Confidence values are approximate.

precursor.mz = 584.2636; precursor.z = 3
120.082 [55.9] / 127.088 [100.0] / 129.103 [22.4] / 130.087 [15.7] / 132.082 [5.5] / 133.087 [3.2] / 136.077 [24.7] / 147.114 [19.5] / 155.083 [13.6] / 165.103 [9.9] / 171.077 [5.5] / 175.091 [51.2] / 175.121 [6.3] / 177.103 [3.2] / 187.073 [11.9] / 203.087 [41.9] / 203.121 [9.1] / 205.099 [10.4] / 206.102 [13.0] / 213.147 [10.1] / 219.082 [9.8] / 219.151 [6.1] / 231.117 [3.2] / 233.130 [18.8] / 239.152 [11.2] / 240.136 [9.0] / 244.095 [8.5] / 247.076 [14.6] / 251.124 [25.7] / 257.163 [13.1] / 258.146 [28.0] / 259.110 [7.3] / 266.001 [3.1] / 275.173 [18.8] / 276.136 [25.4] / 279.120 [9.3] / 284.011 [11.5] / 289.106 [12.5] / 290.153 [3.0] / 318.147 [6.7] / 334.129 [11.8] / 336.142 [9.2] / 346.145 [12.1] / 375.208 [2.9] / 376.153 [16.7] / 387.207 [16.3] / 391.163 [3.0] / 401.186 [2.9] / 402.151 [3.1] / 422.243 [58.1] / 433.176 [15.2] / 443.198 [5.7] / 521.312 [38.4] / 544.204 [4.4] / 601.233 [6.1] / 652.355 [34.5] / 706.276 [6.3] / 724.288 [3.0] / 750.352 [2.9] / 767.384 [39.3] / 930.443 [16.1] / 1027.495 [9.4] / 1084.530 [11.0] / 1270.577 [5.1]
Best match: AMMFGEGPYDMVFQK - 0.99
PTMs: none; Error: +7.1 ppm; Intensity explained: 83%; Bond coverage: 12 of 14; From protein: Serine/threonine-protein kinase 16 (STK16, O75716); Protein positions: 227-241; Measured neutral mass: 1749.769 Da; Residues the ladder does not order: A1-M2, G5-E6
Assignments:
120.082 [55.9] [immonium F] / 127.088 [100.0] [int(GP-CO)] / 129.103 [22.4] [y1-H2O] / 130.087 [15.7] [y1-NH3] / 132.082 [5.5] [n/a] / 133.087 [3.2] [n/a] / 136.077 [24.7] [immonium Y] / 147.114 [19.5] [y1] / 155.083 [13.6] [int(GP)] / 165.103 [9.9] [n/a] / 171.077 [5.5] [n/a] / 175.091 [51.2] [a2] / 175.121 [6.3] [n/a] / 177.103 [3.2] [int(FG-CO)] / 187.073 [11.9] [int(GE)] / 203.087 [41.9] [b2] / 203.121 [9.1] [int(MV-CO)] / 205.099 [10.4] [int(FG)] / 206.102 [13.0] [n/a] / 213.147 [10.1] [n/a] / 219.082 [9.8] [int(DM-CO)] / 219.151 [6.1] [n/a] / 231.117 [3.2] [int(MV)] / 233.130 [18.8] [n/a] / 239.152 [11.2] [n/a] / 240.136 [9.0] [n/a] / 244.095 [8.5] [int(GEG)] / 247.076 [14.6] [int(DM)] / 251.124 [25.7] [int(MF-CO)] / 257.163 [13.1] [y2-H2O] / 258.146 [28.0] [y2-NH3] / 259.110 [7.3] [n/a] / 266.001 [3.1] [n/a] / 275.173 [18.8] [y2] / 276.136 [25.4] [int(FQ)] / 279.120 [9.3] [int(MF)] / 284.011 [11.5] [n/a] / 289.106 [12.5] [n/a] / 290.153 [3.0] [n/a] / 318.147 [6.7] [int(GPY)] / 334.129 [11.8] [b3] / 336.142 [9.2] [int(MFG)] / 346.145 [12.1] [int(DMV)] / 375.208 [2.9] [int(VFQ)] / 376.153 [16.7] [int(PYD)] / 387.207 [16.3] [n/a] / 391.163 [3.0] [int(FGEG)] / 401.186 [2.9] [n/a] / 402.151 [3.1] [n/a] / 422.243 [58.1] [y3] / 433.176 [15.2] [int(GPYD)] / 443.198 [5.7] [n/a] / 521.312 [38.4] [y4] / 544.204 [4.4] [n/a] / 601.233 [6.1] [n/a] / 652.355 [34.5] [y5] / 706.276 [6.3] [b7-H2O] / 724.288 [3.0] [b7] / 750.352 [2.9] [y6-NH3] / 767.384 [39.3] [y6] / 930.443 [16.1] [y7] / 1027.495 [9.4] [y8] / 1084.530 [11.0] [y9] / 1270.577 [5.1] [y11]

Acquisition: Derived from Homo sapiens. Fragmentation by HCD.